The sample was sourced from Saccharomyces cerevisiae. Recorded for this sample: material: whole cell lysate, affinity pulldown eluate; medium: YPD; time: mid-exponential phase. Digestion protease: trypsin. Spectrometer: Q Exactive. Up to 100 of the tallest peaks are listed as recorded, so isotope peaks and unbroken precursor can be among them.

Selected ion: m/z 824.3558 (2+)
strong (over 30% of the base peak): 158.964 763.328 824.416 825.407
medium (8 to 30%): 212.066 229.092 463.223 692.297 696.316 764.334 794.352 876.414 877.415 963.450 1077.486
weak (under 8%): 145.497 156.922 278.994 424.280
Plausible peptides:
1) NNNNNNSIANDSNSR [confident, 99%]
Mods: none
Elemental formula: C60H98N26O29
Monoisotopic mass: 1646.6993 Da
Error: -1.4 ppm
Matched intensity: 43%
Protein match: DNA-binding protein REB1 (REB1, P21538)
Labelled peaks: y4 463.223; y6 692.297; y7 763.328; y8 876.414; y9 963.450; y10 1077.486; b2 229.092; b2-NH3 212.066; y7 isotope 764.334; y8 isotope 877.415